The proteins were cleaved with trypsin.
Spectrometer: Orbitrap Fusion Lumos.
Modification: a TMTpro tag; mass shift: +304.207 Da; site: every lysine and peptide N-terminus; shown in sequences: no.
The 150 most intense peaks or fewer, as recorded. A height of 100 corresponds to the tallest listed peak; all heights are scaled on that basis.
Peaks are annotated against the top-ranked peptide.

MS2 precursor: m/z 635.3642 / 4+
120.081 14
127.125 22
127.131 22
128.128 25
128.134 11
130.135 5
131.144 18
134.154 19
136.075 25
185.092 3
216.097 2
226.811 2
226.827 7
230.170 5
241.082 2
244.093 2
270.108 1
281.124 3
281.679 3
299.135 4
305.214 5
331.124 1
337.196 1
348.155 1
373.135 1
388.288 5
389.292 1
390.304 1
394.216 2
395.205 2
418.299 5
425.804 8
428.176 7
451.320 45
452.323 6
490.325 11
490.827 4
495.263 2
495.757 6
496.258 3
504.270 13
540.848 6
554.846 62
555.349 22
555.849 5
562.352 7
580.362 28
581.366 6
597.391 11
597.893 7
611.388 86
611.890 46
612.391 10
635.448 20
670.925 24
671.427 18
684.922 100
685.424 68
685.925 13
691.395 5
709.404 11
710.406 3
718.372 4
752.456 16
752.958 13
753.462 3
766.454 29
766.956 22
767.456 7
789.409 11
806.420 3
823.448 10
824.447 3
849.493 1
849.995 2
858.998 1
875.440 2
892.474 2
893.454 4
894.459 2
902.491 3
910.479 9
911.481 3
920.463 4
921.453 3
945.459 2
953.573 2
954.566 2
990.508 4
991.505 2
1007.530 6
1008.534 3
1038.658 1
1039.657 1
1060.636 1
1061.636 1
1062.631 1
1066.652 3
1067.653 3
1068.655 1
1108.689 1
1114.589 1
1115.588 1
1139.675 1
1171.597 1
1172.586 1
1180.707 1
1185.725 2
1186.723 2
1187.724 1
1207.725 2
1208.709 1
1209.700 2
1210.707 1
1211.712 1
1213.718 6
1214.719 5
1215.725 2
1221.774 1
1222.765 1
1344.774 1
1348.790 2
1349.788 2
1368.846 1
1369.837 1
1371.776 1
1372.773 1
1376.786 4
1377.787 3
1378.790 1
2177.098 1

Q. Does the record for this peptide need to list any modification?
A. No reportable modification.

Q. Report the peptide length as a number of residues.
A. Its length is 13 residues.

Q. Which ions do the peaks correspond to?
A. 451.320 -> y1, 580.362 -> y2, 709.404 -> y3, 823.448 -> y4, 910.479 -> y5, 1007.530 -> y6, 504.270 -> y6 2+, 418.299 -> b1, 425.804 -> b2 2+, 490.325 -> b3 2+, 1108.689 -> b4, 554.846 -> b4 2+, 1221.774 -> b5, 611.388 -> b5 2+, 1368.846 -> b6, 684.922 -> b6 2+, 766.454 -> b7 2+, 562.352 -> y2-H2O, 281.679 -> y2-H2O 2+, 691.395 -> y3-H2O, 806.420 -> y4-NH3, 892.474 -> y5-H2O, 893.454 -> y5-NH3, 990.508 -> y6-NH3, 495.263 -> y6-H2O 2+, 495.757 -> y6-NH3 2+, 849.493 -> b9-H2O 2+, 390.304 -> a1, 185.092 -> int PS, 216.097 -> int NE-CO, 244.093 -> int NE, 281.124 -> int PSN-H2O, 299.135 -> int PSN, 331.124 -> int SNE, 348.155 -> int YPS, 373.135 -> int NEE, 428.176 -> int PSNE, 120.081 -> immonium F, 136.075 -> immonium Y, 305.214 -> tag ion, 127.125 -> reporter, 127.131 -> reporter, 128.128 -> reporter, 128.134 -> reporter, 130.135 -> reporter, 131.144 -> reporter, 134.154 -> reporter, 452.323 -> y1 isotope, 490.827 -> b3 2+ isotope, 496.258 -> y6-NH3 2+ isotope, 555.349 -> b4 2+ isotope, 555.849 -> b4 2+ 2nd isotope, 581.366 -> y2 isotope, 611.890 -> b5 2+ isotope, 612.391 -> b5 2+ 2nd isotope, 685.424 -> b6 2+ isotope, 685.925 -> b6 2+ 2nd isotope, 710.406 -> y3 isotope, 766.956 -> b7 2+ isotope, 767.456 -> b7 2+ 2nd isotope, 824.447 -> y4 isotope, 849.995 -> b9-H2O 2+ isotope, 894.459 -> y5-NH3 isotope, 911.481 -> y5 isotope, 991.505 -> y6-NH3 isotope, 1008.534 -> y6 isotope

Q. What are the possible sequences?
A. IKEELFYPSNEEK
Estimated probability: 99%
Other possibilities: nothing close